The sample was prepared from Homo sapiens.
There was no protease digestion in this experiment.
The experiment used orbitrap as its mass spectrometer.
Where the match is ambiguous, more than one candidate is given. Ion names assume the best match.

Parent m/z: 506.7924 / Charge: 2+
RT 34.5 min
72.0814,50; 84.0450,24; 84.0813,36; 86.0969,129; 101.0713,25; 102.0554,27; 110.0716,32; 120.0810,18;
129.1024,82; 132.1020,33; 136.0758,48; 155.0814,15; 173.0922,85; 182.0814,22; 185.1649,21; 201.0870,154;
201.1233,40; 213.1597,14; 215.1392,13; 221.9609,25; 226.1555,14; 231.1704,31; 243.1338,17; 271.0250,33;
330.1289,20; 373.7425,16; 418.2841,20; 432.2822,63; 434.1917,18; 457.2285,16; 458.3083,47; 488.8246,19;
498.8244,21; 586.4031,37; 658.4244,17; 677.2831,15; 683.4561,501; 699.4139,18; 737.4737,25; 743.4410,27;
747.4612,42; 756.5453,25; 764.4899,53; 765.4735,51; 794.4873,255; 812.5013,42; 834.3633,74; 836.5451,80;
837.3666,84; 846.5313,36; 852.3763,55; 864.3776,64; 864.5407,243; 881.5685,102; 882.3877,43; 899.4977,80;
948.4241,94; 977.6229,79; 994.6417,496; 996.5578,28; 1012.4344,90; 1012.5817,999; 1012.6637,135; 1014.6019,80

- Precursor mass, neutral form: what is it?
  1011.570 Da, i.e. (m/z − 1.00728) × 2.

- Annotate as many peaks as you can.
  y1 +L	132.10
y2 +V	231.17
y4 +AR	458.31
y5 +K	586.40
y6 +P	683.46
y7 +E	812.50
b2 +AE	201.09
b3 +E	330.13
y2-H2O	213.16
y7-H2O	794.49
a2	173.09
precursor	1012.58
imm(V)	72.08
imm(E-H2O)	84.05
imm(K-NH3)	84.08
imm(L/I)	86.10
imm(E)	102.06

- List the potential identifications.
  #1 AEEPKARVL	99%

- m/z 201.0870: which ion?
  For m/z 201.0870, the assignment is b2: the first 2 residues (AE), charge 1+.

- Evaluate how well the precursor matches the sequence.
  The error is -1.0 ppm relative to the theoretical m/z of 506.7929.